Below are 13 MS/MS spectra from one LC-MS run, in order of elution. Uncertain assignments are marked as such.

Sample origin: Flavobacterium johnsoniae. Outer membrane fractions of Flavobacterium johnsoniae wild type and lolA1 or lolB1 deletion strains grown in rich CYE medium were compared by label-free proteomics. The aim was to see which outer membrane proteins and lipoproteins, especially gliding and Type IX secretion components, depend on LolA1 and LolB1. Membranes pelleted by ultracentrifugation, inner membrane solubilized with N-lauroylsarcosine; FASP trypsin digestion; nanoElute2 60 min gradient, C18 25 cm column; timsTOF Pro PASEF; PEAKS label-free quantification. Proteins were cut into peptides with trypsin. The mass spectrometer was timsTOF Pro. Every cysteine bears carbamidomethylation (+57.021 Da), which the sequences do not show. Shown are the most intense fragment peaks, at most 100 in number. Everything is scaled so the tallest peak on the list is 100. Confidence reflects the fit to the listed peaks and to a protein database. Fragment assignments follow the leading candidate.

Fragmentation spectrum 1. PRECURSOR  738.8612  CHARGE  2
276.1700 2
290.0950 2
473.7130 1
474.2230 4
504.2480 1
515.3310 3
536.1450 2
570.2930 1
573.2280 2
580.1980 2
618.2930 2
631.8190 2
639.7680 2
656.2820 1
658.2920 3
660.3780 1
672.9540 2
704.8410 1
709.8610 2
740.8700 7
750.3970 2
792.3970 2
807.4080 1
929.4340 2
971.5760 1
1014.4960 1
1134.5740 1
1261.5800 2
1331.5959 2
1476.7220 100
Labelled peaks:
474.2230,b4
658.2920,b6
929.4340,b9
1261.5800,y12
1331.5959,y13-NH3
1476.7220,precursor
Assignment: KSEEPSAEAISSNK
Match probability: 0.90
Modified residues: none; Protein: Mevalonate kinase (SAMN05444388_101558, A0A1M5GTC4); Neutral mass: 1475.708 Da

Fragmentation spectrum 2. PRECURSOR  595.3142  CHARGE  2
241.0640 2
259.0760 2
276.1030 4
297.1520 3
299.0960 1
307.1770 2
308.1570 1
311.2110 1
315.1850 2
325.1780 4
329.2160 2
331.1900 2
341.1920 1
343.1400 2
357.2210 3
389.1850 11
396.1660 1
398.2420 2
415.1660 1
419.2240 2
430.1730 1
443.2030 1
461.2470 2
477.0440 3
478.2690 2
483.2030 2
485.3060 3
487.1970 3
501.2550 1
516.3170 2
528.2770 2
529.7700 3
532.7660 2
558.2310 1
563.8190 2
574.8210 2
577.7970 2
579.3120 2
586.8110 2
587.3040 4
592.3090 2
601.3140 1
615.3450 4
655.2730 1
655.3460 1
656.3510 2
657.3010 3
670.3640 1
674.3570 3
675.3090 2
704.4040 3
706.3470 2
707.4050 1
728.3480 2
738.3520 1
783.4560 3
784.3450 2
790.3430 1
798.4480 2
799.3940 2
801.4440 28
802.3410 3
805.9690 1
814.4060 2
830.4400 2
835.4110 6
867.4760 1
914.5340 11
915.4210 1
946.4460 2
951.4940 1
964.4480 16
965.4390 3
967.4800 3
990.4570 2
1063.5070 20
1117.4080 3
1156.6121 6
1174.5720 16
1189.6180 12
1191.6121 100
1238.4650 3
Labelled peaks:
259.0760,b2-NH3
276.1030,b2
315.1850,y6-H2O++
389.1850,b3
485.3060,y4-H2O
586.8110,precursor-NH3++
704.4040,y7
784.3450,b8-H2O
801.4440,y8
802.3410,b8
914.5340,y9
915.4210,b9
1189.6180,precursor
Assignment: M[Oxidation]QLPGGSDLKK
Match probability: 0.99
Modified residues: oxidation on M1; Neutral mass: 1188.614 Da

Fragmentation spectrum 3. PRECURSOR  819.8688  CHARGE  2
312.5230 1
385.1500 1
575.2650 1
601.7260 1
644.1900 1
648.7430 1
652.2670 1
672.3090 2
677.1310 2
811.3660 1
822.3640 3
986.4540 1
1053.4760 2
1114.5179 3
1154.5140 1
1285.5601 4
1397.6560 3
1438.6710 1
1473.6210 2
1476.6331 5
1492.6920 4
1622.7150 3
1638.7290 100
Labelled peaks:
811.3660,precursor-NH3++
986.4540,b8
1114.5179,b9
1154.5140,b10-NH3
1473.6210,b14
1638.7290,precursor
Assignment: KQREDNTNQGGGGMF
Match probability: 0.60
Next best: other (confidence 0.40)
Neutral mass: 1637.723 Da

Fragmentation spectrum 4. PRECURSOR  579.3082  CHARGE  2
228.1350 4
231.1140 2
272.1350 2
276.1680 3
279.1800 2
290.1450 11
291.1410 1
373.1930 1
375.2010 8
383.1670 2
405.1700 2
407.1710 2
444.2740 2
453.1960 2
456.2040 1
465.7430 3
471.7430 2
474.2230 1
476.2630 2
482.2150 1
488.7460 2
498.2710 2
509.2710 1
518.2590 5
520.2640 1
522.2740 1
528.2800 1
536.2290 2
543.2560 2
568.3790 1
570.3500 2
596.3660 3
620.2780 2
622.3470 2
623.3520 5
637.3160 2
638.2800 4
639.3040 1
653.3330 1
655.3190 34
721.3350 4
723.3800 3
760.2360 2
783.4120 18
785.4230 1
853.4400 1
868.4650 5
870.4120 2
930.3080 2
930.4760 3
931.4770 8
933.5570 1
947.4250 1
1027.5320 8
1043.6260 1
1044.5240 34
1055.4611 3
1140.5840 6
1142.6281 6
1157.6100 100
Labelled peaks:
228.1350,b2
272.1350,y2-H2O
276.1680,internal-FK
290.1450,y2
375.2010,b3
405.1700,y3
465.7430,y7++
518.2590,y4
622.3470,b5-H2O
637.3160,y5-H2O
638.2800,y5-NH3
655.3190,y5
783.4120,y6
868.4650,b7
930.4760,y7
1044.5240,y8
1157.6100,precursor
Assignment: INFKHLDDR
Match probability: 0.99
Modified residues: none; Neutral mass: 1156.602 Da

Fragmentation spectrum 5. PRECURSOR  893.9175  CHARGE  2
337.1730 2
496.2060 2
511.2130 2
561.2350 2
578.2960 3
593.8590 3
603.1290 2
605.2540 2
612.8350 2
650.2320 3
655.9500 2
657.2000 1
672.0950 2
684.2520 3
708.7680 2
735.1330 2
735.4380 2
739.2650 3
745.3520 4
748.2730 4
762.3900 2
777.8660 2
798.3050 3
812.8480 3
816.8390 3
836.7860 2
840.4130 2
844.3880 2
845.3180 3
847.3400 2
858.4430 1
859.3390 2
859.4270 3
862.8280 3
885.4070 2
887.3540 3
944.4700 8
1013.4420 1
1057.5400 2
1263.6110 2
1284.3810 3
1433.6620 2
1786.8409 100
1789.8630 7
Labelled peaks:
511.2130,b5-NH3
840.4130,y8-NH3
885.4070,precursor-NH3++
944.4700,y9
1057.5400,y10
1433.6620,y14
1786.8409,precursor
Assignment: [Gln->pyro-Glu]-QKNSSSDISPTAGQMPR
Match probability: 0.60
Next best: other (confidence 0.40)
Neutral mass: 1785.820 Da

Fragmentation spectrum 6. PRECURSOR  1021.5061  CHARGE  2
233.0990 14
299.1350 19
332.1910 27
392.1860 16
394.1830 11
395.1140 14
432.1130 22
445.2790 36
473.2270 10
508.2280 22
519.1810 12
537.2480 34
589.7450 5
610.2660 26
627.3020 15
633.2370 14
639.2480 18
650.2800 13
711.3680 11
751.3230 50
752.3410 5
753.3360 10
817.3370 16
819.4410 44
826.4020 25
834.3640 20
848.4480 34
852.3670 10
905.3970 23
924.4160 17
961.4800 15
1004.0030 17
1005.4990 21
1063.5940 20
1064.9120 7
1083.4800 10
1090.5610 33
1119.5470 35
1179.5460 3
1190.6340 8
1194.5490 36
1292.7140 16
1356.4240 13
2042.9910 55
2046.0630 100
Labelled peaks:
332.1910,y3
392.1860,b3
445.2790,y4
650.2800,b6
751.3230,b7
834.3640,b8-H2O
848.4480,y8
852.3670,b8
905.3970,b9-H2O
1190.6340,y12
1194.5490,b12
Assignment: DYLGSNTTAGTITTNSLANK
Match probability: 0.45
Next best: DYLGSNTTAGTITTNSIANK (confidence 0.45)
The I/L forms fit the peaks equally well.
Neutral mass: 2040.998 Da

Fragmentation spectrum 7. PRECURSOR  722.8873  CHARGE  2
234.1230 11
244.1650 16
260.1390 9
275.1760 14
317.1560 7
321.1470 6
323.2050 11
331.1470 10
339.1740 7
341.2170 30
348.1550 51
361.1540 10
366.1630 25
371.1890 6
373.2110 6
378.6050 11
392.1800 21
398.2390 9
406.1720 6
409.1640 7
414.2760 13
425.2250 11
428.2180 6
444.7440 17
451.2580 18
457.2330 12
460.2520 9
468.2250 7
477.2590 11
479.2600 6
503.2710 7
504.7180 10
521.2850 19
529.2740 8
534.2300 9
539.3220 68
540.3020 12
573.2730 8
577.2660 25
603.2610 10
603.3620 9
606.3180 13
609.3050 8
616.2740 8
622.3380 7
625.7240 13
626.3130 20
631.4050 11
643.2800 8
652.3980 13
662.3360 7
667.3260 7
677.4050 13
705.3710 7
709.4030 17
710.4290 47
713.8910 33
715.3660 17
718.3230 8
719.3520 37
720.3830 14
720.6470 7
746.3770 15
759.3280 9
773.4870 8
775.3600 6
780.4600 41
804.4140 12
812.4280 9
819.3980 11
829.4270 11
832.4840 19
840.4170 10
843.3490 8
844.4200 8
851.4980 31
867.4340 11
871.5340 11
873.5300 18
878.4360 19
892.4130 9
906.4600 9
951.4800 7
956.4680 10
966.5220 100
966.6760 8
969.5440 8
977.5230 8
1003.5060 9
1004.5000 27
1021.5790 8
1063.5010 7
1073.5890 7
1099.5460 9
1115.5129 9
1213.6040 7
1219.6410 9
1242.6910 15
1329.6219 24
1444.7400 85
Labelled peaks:
244.1650,y2
323.2050,y3-H2O
341.2170,y3
348.1550,b3-H2O
366.1630,b3
371.1890,internal-IDAA
392.1800,internal-YID
539.3220,y5
540.3020,y11++
652.3980,y6
713.8910,precursor-H2O++
775.3600,b8-H2O
780.4600,y8
851.4980,y9
906.4600,b9
966.5220,y10
1003.5060,b10
1242.6910,y12
Assignment: TTYIDAAGLPTPPK
Match probability: 0.99
Modified residues: none; Neutral mass: 1443.760 Da

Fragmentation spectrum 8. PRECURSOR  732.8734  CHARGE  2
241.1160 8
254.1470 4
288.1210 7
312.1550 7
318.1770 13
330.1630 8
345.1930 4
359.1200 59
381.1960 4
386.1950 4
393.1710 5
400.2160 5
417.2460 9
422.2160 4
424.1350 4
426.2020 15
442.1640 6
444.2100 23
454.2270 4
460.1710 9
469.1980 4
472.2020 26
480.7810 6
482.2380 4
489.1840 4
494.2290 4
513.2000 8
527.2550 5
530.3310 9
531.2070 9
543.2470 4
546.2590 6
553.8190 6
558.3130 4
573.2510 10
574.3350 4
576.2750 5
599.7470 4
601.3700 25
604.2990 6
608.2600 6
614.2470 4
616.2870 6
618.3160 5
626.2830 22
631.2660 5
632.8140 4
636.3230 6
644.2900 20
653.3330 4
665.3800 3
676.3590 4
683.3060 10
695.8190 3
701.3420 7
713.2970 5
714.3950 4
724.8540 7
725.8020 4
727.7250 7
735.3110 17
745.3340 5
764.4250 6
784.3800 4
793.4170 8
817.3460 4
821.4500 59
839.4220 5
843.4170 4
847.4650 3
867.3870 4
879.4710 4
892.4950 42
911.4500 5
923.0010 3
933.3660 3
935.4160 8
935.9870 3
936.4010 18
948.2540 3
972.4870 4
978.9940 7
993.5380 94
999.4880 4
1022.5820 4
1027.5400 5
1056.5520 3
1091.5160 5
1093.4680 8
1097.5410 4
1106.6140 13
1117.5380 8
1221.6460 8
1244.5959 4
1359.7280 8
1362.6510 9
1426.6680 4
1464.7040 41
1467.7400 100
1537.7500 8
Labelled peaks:
318.1770,y3
359.1200,b4
400.2160,y4-NH3
417.2460,y4
444.2100,a5
472.2020,b5
530.3310,y5
553.8190,y11++
573.2510,b6
601.3700,y6
626.2830,b7-H2O
644.2900,b7
683.3060,b8-H2O
764.4250,y7
821.4500,y8
892.4950,y9
935.4160,b10
993.5380,y10
1106.6140,y11
1221.6460,y12
1244.5959,b13-NH3
Assignment: DGADITAGYALVNGK
Match probability: 0.99
Modified residues: none; Neutral mass: 1463.732 Da

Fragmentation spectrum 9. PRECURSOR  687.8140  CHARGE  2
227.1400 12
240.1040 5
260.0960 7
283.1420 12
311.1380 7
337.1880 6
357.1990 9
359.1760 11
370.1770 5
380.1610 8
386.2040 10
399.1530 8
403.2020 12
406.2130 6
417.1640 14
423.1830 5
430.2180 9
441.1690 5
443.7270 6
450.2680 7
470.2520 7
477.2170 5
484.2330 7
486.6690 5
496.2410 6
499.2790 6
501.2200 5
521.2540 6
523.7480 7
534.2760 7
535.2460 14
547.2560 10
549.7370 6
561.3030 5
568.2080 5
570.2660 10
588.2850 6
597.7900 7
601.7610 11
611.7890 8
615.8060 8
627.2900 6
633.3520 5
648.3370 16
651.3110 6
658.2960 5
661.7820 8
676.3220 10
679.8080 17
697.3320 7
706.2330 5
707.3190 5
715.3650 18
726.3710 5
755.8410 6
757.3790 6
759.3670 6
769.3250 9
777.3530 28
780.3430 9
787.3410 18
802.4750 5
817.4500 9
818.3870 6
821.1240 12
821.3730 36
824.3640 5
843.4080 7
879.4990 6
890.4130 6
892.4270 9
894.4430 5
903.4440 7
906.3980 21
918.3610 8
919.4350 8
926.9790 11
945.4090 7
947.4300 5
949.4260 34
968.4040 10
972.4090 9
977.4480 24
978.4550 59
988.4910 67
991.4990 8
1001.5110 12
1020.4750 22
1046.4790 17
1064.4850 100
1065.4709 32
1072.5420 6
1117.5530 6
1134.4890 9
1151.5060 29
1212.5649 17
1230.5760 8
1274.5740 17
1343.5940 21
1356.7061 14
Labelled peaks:
283.1420,a2
311.1380,b2
370.1770,a3
380.1610,b3-H2O
406.2130,y3
523.7480,y9-H2O++
535.2460,y4
648.3370,y5
759.3670,y6-H2O
977.4480,y8
1046.4790,y9-H2O
1064.4850,y9
Assignment: YFSAEELEQMK
Match probability: 0.99
Modified residues: none; Protein: SusC/RagA family TonB-linked outer membrane protein (BKM63_19805, A0A1J7CKN1); Neutral mass: 1373.613 Da

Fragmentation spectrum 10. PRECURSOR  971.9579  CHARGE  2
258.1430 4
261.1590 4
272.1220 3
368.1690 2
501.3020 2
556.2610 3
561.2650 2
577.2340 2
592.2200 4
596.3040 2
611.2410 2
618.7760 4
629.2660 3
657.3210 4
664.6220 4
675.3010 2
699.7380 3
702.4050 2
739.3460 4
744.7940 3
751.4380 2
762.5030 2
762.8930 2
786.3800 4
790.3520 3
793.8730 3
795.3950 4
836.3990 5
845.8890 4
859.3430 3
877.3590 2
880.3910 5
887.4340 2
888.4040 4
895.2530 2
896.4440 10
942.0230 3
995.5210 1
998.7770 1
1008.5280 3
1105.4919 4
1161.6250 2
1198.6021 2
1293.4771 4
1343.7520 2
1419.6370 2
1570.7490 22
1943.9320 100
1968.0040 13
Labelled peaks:
272.1220,b3
795.3950,y6
836.3990,y14++
859.3430,b8-H2O
877.3590,b8
896.4440,y7
995.5210,y8
1570.7490,y13
Assignment: DGVTPEDYAVTYEQSIR
Match probability: 0.90
Modified residues: none; Protein: 6-phosphogluconolactonase (pgl, A0A1M5J3H7); Neutral mass: 1941.901 Da

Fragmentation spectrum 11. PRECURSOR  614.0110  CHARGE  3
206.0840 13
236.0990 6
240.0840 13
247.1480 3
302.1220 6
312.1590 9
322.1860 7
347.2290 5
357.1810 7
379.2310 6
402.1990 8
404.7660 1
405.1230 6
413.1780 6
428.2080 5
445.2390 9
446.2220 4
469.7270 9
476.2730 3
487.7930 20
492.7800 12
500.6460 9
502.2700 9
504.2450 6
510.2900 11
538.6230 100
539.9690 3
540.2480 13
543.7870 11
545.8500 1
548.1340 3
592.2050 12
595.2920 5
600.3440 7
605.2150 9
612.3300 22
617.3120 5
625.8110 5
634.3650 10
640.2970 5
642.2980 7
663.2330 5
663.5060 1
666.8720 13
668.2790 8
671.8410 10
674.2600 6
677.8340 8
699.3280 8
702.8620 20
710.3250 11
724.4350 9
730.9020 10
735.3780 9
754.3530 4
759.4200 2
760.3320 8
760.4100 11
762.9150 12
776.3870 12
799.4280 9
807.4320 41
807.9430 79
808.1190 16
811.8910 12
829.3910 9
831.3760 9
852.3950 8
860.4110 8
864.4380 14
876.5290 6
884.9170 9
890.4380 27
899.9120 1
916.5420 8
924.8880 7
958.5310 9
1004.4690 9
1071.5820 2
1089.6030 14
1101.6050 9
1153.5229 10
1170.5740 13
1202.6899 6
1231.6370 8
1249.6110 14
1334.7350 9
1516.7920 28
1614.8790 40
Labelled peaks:
347.2290,y3
487.7930,y8++
510.2900,b5
538.6230,y14+++
724.4350,y6
807.4320,y14++
1071.5820,y9-H2O
1089.6030,y9
1202.6899,y10
1516.7920,y13
Assignment: LLPGEQIDLHITYISK
Match probability: 0.90
Modified residues: none; Protein: Aminopeptidase (SAMN05444388_11423, A0A1M5UJM0); Neutral mass: 1839.011 Da

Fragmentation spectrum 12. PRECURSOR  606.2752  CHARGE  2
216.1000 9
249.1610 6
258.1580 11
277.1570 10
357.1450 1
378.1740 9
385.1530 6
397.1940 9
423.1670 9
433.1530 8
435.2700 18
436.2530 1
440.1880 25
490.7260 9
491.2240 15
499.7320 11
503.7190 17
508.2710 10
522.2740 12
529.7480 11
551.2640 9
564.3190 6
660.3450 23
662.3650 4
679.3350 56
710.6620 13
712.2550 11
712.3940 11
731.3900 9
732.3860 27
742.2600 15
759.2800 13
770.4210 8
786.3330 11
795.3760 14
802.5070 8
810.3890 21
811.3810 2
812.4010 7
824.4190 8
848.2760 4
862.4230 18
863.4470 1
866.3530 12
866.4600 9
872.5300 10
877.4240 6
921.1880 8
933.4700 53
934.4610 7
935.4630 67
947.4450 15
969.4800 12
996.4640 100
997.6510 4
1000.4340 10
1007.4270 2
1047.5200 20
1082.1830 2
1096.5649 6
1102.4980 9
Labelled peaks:
216.1000,b2
385.1530,b3-NH3
435.2700,y3
564.3190,y4
679.3350,y5
759.2800,b6-H2O
810.3890,y6
996.4640,y7
Assignment: TNWMDEIFR
Match probability: 0.99
Modified residues: none; Neutral mass: 1210.536 Da

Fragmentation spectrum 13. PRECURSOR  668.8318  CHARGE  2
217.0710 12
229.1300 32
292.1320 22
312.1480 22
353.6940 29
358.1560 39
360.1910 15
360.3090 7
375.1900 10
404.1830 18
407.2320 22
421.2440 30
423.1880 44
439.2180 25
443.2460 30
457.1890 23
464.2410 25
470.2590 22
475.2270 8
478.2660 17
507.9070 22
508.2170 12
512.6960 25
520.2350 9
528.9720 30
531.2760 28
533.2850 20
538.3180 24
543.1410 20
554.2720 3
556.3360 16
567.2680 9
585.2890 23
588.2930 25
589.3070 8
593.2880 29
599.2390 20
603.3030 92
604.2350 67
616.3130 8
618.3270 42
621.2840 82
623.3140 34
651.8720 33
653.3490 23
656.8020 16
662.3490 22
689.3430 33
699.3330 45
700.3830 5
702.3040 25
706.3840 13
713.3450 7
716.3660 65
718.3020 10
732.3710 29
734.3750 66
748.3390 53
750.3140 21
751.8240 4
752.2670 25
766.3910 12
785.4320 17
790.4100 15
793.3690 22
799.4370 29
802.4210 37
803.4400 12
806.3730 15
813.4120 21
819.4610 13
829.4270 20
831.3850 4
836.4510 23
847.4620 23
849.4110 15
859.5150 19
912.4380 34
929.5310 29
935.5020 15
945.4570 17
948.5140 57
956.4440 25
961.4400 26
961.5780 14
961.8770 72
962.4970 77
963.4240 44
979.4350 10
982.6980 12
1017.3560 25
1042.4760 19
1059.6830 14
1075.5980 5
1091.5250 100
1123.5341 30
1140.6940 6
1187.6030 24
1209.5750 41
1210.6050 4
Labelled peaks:
360.1910,b3-H2O
375.1900,y3
585.2890,y5-H2O
603.3030,y5
621.2840,b5
706.3840,a6
716.3660,b6-H2O
734.3750,b6
813.4120,y7-H2O
819.4610,a7
847.4620,b7
945.4570,b8-NH3
962.4970,b8
1091.5250,b9
1187.6030,b10-NH3
Assignment: ITYQDLLDELN
Match probability: 0.99
Modified residues: none; Neutral mass: 1335.649 Da